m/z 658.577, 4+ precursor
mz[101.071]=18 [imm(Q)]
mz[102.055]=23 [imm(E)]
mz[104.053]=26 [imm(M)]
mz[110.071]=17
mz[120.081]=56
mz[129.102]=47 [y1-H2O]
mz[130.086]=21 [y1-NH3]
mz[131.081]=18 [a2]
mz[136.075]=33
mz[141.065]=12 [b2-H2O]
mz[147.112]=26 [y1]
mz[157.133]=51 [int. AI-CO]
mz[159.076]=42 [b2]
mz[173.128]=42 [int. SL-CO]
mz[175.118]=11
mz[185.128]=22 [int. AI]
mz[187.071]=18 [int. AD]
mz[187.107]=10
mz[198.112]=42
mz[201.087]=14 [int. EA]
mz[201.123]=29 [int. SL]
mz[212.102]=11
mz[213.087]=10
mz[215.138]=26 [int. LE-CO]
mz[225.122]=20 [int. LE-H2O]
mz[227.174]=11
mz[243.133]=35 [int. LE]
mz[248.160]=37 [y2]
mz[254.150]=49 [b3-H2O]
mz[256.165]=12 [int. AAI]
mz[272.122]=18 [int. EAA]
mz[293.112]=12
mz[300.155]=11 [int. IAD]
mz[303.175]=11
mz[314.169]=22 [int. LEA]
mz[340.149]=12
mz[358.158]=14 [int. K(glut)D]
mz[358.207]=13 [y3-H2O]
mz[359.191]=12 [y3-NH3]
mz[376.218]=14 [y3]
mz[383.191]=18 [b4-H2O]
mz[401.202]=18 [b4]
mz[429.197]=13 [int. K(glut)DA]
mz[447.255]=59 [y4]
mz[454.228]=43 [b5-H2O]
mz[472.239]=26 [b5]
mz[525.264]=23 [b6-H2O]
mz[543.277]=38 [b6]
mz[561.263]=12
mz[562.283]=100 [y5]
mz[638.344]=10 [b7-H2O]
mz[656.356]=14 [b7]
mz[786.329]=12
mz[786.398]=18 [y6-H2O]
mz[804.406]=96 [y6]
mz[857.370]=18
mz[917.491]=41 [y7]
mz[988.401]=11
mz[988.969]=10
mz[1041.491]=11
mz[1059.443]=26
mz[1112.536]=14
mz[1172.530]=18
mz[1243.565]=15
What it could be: {"ASLEAAIADAEQRGEMAIK(glut)DAQTK": "highly likely, 90%"}
Formula: C109H183N31O42S | Explained intensity: 76% | Bonds covered: 12 of 23 | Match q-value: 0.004 | From protein: Keratin, type II cytoskeletal 8 (Krt8, P11679) | Position in protein: 335-358 | Taxon: Mus musculus | Measured neutral mass: 2630.279 Da

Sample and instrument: Sample origin: Mus musculus. Sample details: strain: Fh1fl/fl cell line; material: cells; genotype: wild type (Fh1 floxed); time: 48 hours culture; extract: RIME immunoprecipitation, on-bead tryptic digest. Digestion enzyme: trypsin. MS/MS on Q Exactive HF, fragmentation by HCD.